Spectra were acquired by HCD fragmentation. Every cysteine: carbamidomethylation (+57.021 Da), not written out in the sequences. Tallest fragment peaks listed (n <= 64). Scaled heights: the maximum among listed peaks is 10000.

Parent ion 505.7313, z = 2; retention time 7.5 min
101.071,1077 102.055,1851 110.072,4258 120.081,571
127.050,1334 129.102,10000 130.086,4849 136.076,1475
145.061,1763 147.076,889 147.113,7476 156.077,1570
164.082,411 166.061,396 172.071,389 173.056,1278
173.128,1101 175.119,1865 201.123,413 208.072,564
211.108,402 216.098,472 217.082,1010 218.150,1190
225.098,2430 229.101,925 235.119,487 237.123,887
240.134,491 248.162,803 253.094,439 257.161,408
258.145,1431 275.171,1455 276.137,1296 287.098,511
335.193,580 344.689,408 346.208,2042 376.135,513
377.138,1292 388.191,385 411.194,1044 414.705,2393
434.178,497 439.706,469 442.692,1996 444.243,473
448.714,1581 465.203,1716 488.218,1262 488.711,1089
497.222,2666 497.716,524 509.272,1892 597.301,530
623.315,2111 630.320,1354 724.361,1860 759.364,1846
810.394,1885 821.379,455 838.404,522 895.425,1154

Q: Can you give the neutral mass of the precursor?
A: (m/z − 1.00728) × 2 = 1009.448 Da.

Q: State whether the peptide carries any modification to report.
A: Yes, record deamidation on N1.

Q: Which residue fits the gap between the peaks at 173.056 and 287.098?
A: gap=114.042; residue=asparagine (N); residue mass=114.043

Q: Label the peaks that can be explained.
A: 147.113 -> y1 +K, 275.171 -> y2 +Q, 346.208 -> y3 +A, 509.272 -> y4 +Y, 623.315 -> y5 +N, 724.361 -> y6 +T, 838.404 -> y7 +N, 895.425 -> y8 +G, 173.056 -> b2 +N[Deamidated]G, 287.098 -> b3 +N, 129.102 -> y1-H2O, 130.086 -> y1-NH3, 257.161 -> y2-H2O, 258.145 -> y2-NH3, 821.379 -> y7-NH3, 411.194 -> y7-NH3++, 439.706 -> y8-NH3++, 145.061 -> a2, 497.222 -> prec-NH3++, 101.071 -> Imm-Q, 136.076 -> Imm-Y

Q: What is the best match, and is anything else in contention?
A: N[Deamidated]GNTNYAQK (0.99)

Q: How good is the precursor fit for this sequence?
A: +1.5 ppm, based on a calculated m/z of 505.7305.

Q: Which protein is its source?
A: Immunoglobulin heavy variable 1-18 (IGHV1-18, A0A0C4DH31), residues 74 to 82 (other genes whose proteins hold it: 1).

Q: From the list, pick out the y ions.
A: y1, y2, y3, y4, y5, y6, y7 and y8.